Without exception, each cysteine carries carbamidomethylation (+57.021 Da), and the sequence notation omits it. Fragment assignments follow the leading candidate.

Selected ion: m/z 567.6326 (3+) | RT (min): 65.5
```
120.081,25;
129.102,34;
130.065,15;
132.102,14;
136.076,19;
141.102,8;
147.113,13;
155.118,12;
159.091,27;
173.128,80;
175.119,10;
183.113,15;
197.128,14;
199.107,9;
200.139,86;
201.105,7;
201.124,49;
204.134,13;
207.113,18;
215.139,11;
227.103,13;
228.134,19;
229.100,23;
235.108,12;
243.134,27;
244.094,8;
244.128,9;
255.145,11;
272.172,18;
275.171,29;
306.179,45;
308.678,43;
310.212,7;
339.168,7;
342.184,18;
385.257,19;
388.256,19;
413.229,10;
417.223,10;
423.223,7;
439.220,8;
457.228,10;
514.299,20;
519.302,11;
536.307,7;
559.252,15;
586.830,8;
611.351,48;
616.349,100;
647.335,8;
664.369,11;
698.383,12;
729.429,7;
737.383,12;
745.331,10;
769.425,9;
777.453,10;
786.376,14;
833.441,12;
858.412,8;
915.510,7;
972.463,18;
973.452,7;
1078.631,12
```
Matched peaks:
147.113  y1+ +K
204.134  y2+ +G
275.171  y3+ +A
388.256  y4+ +I
519.302  y5+ +M
616.349  y6+ +P
308.678  y6++
729.429  y7+ +I
915.510  y8+ +W
586.830  y10++ +KE
737.383  y12++ +WD
228.134  b2+ +NI
786.376  b6+
972.463  b7+ +W
129.102  y1-H2O+
200.139  a2+
342.184  IPM internal
559.252  WDKE internal
159.091  imm(W)
Top candidate: NIWDKEWIPMIAGK
Confidence: 0.99
Mods: none
Elemental formula: C80H121N19O20S
Matched intensity: 40%
Cleavages seen: 10 of 13
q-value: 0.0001
Protein match: BRO1 domain-containing protein (PSYICH_LOCUS7960, A0A9P0CPY3)
Residues: 71-84
Looks chimeric with: SLVSFMYDDKPVLASPEIPR (4+), giving y1+ 175.119, b2+ 201.124, y2+ 272.172, y3+ 385.257, y4+ 514.299, y5+ 611.351, y6+ 698.383, y7+ 769.425, y10+ 1078.631

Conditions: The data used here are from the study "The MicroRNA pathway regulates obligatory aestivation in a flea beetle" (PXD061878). The sample was sourced from Psylliodes chrysocephalus. Sample conditions: material: whole body, adult females (pool of 4). The proteins had been digested by trypsin. Spectra were acquired by HCD fragmentation; the instrument was Q Exactive.